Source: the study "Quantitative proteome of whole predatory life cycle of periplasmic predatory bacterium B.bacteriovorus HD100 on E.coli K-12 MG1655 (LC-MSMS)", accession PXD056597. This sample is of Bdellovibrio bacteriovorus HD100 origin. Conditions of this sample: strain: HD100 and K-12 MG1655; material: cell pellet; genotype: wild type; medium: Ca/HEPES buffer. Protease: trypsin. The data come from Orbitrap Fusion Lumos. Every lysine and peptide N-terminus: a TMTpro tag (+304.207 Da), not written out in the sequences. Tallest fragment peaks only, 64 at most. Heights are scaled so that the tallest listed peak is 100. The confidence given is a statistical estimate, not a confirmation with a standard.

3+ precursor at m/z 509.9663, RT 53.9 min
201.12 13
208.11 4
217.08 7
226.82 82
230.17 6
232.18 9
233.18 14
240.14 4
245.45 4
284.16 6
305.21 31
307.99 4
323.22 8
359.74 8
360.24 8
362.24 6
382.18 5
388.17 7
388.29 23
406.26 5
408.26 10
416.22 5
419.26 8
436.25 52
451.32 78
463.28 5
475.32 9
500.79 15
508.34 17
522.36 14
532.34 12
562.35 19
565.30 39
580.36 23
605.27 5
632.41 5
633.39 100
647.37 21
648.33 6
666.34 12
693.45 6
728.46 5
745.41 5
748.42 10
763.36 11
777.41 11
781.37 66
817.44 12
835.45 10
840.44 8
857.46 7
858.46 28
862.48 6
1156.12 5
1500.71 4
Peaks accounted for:
- 451.32: y1
- 580.36: y2
- 693.45: y3
- 362.24: b1
- 475.32: b2
- 532.34: b3
- 647.37: b4
- 748.42: b5
- 835.45: b6
- 562.35: y2-H2O
- 817.44: b6-H2O
- 305.21: tag ion
Peptide candidates:
#1 GIGDTSIEK [99%]
Modifications: only the fixed ones
Monoisotopic mass: 1526.8801 Da
Error: -2.0 ppm
Share of listed intensity explained: 26%
Bond coverage: 8 of 8
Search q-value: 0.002
Species: Bdellovibrio bacteriovorus
Measured neutral mass: 1526.877 Da
Order not shown by the fragments: none